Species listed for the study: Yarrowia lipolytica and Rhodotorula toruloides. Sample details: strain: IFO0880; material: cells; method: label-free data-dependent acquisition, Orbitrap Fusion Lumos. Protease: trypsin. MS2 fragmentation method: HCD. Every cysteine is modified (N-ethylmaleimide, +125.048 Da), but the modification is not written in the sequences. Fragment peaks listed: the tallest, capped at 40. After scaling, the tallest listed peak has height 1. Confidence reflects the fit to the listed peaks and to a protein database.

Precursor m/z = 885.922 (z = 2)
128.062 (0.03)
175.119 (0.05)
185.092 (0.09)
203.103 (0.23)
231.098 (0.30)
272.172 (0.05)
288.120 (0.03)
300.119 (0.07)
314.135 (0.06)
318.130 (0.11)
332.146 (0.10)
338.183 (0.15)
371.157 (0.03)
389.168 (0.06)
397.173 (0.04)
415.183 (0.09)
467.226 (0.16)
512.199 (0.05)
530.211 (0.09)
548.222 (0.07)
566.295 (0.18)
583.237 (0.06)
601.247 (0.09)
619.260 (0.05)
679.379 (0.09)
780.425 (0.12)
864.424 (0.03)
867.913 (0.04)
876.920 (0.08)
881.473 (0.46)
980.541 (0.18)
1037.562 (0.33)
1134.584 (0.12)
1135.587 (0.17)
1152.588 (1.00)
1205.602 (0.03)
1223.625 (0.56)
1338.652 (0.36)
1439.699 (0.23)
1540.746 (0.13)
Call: TETTDAN[+0.9840]GVTTIVEYR (prob. 99%)
Elemental formula: C74H119N19O31
Calculated mass: 1769.8319 Da
Cleavages seen: 14 of 15
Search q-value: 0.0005
Residues the ladder does not order: T1-E2
Assigned peaks:
y1	175.119
a2	203.103
b2	231.098
int. TDA	288.120
int. TTD-H2O	300.119
b3-H2O	314.135
int. TTD	318.130
b3	332.146
y2	338.183
int. TTDA	389.168
b4-H2O	415.183
y3	467.226
b5-H2O	530.211
b5	548.222
y4	566.295
b6-H2O	601.247
b6	619.260
y5	679.379
y6	780.425
precursor-H2O²⁺	876.920
y7	881.473
y8	980.541
y9	1037.562
y10-H2O	1134.584
y10	1152.588
y11	1223.625
y12	1338.652
y13	1439.699
y14	1540.746